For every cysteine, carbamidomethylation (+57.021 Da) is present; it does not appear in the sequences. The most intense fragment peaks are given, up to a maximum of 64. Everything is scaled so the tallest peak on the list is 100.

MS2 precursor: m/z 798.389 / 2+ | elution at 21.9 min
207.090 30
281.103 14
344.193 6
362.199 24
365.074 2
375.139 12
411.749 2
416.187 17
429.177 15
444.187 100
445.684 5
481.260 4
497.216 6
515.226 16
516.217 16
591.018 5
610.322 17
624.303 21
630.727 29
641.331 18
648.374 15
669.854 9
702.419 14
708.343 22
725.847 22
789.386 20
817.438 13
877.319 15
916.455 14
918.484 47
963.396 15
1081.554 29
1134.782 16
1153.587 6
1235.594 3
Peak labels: 362.199 -> y4, 702.419 -> y7, 817.438 -> y8, 918.484 -> y9, 1081.554 -> y10, 444.187 -> b3, 515.226 -> b4, 344.193 -> y4-H2O, 497.216 -> b4-H2O, 416.187 -> a3, 789.386 -> parent-H2O++
Possible identities:
* (+42.01)-SWQAYTDNLIGTGK [very likely]
Elemental formula: C71H106N18O24
Matched intensity: 47%
Organism: Saccharomyces cerevisiae
Order not shown by the fragments: S1-Q3, N8-I10, G11-K14

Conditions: Species: Saccharomyces cerevisiae. Sample conditions: strain: BY4741; material: isolated vacuoles; genotype: wild type; time: stationary phase. Digestion protease: trypsin. Instrument used: timsTOF Pro.